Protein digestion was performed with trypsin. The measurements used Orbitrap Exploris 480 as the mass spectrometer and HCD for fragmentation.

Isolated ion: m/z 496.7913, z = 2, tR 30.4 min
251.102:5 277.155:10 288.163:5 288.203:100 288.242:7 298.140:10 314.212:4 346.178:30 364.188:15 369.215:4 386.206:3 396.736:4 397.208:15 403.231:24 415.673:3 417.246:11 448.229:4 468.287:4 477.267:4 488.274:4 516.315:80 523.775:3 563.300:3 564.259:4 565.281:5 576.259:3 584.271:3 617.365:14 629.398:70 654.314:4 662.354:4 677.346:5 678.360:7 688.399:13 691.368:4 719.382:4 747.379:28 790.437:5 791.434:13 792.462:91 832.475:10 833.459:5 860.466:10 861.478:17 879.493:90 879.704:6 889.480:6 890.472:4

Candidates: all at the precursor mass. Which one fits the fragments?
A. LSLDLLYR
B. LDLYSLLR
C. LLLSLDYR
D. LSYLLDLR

Chosen: D (LSYLLDLR). Matched ions (b and y): 4 for A, 2 for B, 1 for C and 9 for D.

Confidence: 99%
Fragment matches: 288.203 -> y2, 792.462 -> y6, 879.493 -> y7, 516.315 -> y4, 629.398 -> y5, 346.178 -> b3-H2O, 403.231 -> y3, 861.478 -> y7-H2O, 364.188 -> b3, 277.155 -> int. YL, 251.102 -> int. SY, 477.267 -> b4, 396.736 -> y6(2+), 488.274 -> prec-NH3(2+), 386.206 -> y3-NH3